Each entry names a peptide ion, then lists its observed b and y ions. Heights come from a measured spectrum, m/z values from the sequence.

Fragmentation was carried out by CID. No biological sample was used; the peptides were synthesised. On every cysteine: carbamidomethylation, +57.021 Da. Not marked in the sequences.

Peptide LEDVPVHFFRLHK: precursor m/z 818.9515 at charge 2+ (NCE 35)
243.134 1 b2
284.172 3 y2
358.161 21 b3
395.708 1 b7++
397.256 2 y3
457.229 6 b4
469.243 2 b8++
492.780 5 y7++
542.777 3 b9++
553.357 14 y4
554.282 7 b5
590.841 66 y9++
620.827 2 b10++
640.375 100 y10++
653.350 7 b6
677.369 10 b11++
697.888 29 y11++
700.425 19 y5
745.899 59 b12++
762.410 12 y12++
790.409 22 b7
847.494 23 y6
937.478 12 b8
984.553 28 y7
1083.621 5 y8
1084.546 10 b9
1180.674 48 y9
1240.647 5 b10
1279.742 1 y10
1353.731 12 b11
1394.769 1 y11
1490.790 3 b12

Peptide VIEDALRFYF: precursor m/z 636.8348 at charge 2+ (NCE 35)
213.160 8 b2
329.150 19 y2
342.202 3 b3
399.229 12 b7++
408.724 2 y6++
457.229 5 b4
472.764 18 b8++
476.218 15 y3
528.266 13 b5
530.759 4 y8++
554.295 100 b9++
587.301 15 y9++
632.319 3 y4
745.403 21 y5
797.452 46 b7
816.440 8 y6
931.467 12 y7
944.520 62 b8
1060.510 36 y8
1107.583 51 b9
1173.594 1 y9

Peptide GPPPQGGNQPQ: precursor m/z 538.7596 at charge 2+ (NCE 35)
244.129 77 y2
252.134 2 b3
349.187 2 b4
372.188 8 y3
477.246 29 b5
486.231 4 y4
591.289 3 b7
600.274 28 y6
705.331 10 b8
728.332 1 y7
825.385 2 y8
833.390 100 b9
930.443 2 b10

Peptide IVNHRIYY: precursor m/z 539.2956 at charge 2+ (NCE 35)
182.081 3 y1
213.160 13 b2
310.685 10 b5++
327.203 5 b3
345.145 25 y2
367.227 25 b6++
376.198 8 y5++
433.219 94 y6++
448.759 94 b7++
458.229 16 y3
464.262 7 b4
482.754 42 y7++
614.330 26 y4
620.363 19 b5
733.447 42 b6
751.389 38 y5
865.432 100 y6
896.510 7 b7
964.500 6 y7

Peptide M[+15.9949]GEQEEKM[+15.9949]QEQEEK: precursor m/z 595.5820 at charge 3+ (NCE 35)
205.064 21 b2
276.155 33 y2
334.107 33 b3
405.198 17 y3
462.165 17 b4
469.200 25 y7++
533.257 67 y4
626.745 21 b10++
662.299 62 y5
720.250 21 b6
726.320 100 y11++
755.295 42 b12++
790.358 62 y6
819.817 62 b13++
848.345 25 b7
937.393 8 y7

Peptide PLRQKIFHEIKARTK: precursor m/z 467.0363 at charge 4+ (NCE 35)
147.113 1 y1
211.144 3 b2
238.153 1 y4++
248.160 1 y2
295.189 4 b7+++
302.200 9 y5++
312.203 22 b5++
328.198 1 y8+++
340.875 4 b8+++
358.742 100 y6++
367.245 5 b3
368.745 23 b6++
377.221 7 y9+++
383.889 26 b9+++
404.262 4 y3
414.915 22 y10+++
421.584 26 b10+++
423.264 7 y7++
442.279 12 b7++
457.614 12 y11+++
475.299 32 y4
487.961 3 b12+++
491.793 15 y8++
495.304 5 b4
500.300 3 y12+++
510.809 38 b8++
539.995 11 b13+++
552.334 23 y13+++
565.327 53 y9++
573.677 14 b14+++
575.330 92 b9++
590.028 51 y14+++
603.394 27 y5
621.870 34 y10++
623.399 28 b5
631.872 28 b10++
685.917 3 y11++
695.919 3 b11++
716.478 7 y6
736.483 3 b6
845.520 4 y7
883.551 1 b7
884.539 1 y14++

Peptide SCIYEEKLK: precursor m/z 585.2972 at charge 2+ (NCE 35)
248.070 38 b2
260.197 6 y2
361.154 19 b3
388.292 12 y3
461.766 7 y7++
512.244 1 b8++
517.334 19 y4
524.217 7 b4
541.781 19 y8++
646.377 28 y5
653.260 5 b5
782.303 9 b6
809.440 100 y6
910.398 5 b7
922.524 69 y7
1023.482 23 b8